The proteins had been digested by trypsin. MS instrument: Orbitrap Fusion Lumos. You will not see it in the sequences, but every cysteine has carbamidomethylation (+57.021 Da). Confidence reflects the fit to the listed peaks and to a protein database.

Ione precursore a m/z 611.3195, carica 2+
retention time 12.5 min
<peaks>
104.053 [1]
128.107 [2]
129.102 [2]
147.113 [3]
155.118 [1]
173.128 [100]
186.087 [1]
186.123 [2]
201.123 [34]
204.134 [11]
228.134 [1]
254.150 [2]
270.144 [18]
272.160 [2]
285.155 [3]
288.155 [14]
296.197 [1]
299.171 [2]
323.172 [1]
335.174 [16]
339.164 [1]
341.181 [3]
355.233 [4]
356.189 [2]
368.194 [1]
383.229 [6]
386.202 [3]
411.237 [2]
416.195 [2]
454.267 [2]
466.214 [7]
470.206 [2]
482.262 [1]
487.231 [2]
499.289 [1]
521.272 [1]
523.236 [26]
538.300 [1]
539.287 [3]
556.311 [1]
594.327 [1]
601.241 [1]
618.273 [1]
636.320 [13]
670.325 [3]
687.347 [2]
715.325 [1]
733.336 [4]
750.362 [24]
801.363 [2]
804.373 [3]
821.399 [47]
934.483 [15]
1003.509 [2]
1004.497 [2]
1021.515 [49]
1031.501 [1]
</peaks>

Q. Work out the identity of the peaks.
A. y1 +K (147.11) | y2 +G (204.13) | y3 +M (335.17) | y4 +M (466.21) | y5 +G (523.24) | y6 +L (636.32) | y7 +N (750.36) | y8 +A (821.40) | y9 +L (934.48) | y10 +S (1021.52) | b2 +SL (201.12) | b3 +S (288.16) | y1-H2O (129.10) | y2-H2O (186.12) | y7-NH3 (733.34) | y8-NH3 (804.37) | y10-H2O (1003.51) | y10-NH3 (1004.50) | b3-H2O (270.14) | b4-H2O (383.23) | b5-H2O (454.27) | a2 (173.13) | internal-AN (186.09) | internal-NL (228.13) | internal-SLA-H2O (254.15) | internal-SLA (272.16) | internal-NLG (285.16) | internal-LAN (299.17) | internal-ANLG (356.19) | internal-SLAN (386.20) | internal-NLGM (416.20) | M immonium (104.05)

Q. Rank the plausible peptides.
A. SLSLANLGMMGK
Chance of being right: 99%

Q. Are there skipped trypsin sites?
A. It has none.